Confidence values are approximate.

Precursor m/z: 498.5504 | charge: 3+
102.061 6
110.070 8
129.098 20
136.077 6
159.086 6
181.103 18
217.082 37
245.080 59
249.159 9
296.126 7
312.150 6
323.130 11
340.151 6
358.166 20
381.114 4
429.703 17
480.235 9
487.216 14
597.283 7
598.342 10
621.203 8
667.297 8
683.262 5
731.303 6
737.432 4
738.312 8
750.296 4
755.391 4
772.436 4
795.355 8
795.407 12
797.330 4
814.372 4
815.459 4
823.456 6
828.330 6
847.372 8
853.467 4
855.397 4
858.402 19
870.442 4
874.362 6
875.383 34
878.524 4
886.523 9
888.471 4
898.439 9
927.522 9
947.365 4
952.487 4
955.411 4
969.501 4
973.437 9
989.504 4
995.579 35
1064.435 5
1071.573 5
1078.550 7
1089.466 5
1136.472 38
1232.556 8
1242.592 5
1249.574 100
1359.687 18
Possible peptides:
1. DEIYDCKVEHWG | confident
Elemental formula: C66H92N16O22S; Mass error: +0.1 ppm; Explained intensity: 47%; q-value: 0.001
Peak assignments: 110.070 imm. H; 136.077 imm. Y; 217.082 a2; 245.080 b2; 340.151 b3-H2O; 358.166 b3; 429.703 y7^2; 487.216 y8^2; 755.391 y6; 858.402 y7; 955.411 y8-H2O; 973.437 y8; 1136.472 y9; 1232.556 b10; 1249.574 y10

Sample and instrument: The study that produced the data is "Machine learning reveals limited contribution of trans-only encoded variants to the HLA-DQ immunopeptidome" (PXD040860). The sample material stems from Homo sapiens. The sample: run type: fraction series; strain: IHW09093; material: HLA-homozygous B lymphoblastoid cells; medium: RPMI with 15% fetal bovine serum and sodium pyruvate; extract: HLA-DQ-bound peptides (SPVL3 antibody affinity eluate); fraction: RP-HPLC fraction 20. Peptides analyzed as is, no protease digest. The spectra were recorded on TripleTOF 5600.